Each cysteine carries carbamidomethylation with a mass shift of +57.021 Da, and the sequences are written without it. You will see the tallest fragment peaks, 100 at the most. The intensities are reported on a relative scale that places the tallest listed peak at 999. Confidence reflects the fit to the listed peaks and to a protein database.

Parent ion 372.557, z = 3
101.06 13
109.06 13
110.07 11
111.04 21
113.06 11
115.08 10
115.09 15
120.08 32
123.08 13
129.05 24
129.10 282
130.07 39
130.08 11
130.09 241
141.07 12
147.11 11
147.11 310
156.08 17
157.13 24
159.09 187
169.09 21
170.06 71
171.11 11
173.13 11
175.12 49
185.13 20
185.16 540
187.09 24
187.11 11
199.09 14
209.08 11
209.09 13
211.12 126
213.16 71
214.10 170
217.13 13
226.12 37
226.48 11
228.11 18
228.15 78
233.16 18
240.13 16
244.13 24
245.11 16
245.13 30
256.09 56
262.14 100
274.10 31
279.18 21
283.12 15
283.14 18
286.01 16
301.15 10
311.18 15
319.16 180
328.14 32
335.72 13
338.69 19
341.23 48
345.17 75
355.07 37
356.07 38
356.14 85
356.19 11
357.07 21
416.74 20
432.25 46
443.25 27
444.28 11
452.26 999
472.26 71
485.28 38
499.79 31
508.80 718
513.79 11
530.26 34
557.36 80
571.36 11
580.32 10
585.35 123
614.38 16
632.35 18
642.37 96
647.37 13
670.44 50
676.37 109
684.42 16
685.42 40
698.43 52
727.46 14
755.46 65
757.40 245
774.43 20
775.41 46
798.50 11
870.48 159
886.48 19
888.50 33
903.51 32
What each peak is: 147.11: y1 | 262.14: y2 | 319.16: y3 | 432.25: y4 | 676.37: y6 | 338.69: y6(2+) | 416.74: y7(2+) | 903.51: y8 | 452.26: y8(2+) | 508.80: y9(2+) | 213.16: b2 | 684.42: b6 | 485.28: b9(2+) | 129.10: y1-H2O | 130.09: y1-NH3 | 244.13: y2-H2O | 245.11: y2-NH3 | 301.15: y3-H2O | 886.48: y8-NH3 | 443.25: y8-H2O(2+) | 499.79: y9-H2O(2+) | 185.16: a2 | 157.13: internal IA-CO | 171.11: internal IG | 185.13: internal IA | 217.13: internal PF-CO | 228.15: internal AR | 245.13: internal PF | 341.23: internal IAR | 472.26: internal ARPF | 530.26: internal PFIGD | 120.08: imm. F
Call: VIARPFIGDK (99%)
PTMs: none | Elemental formula: C52H86N14O13 | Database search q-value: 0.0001 | Stretches of unproven order: P5-F6

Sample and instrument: Digestion: trypsin. Setup: Orbitrap Exploris 480, HCD.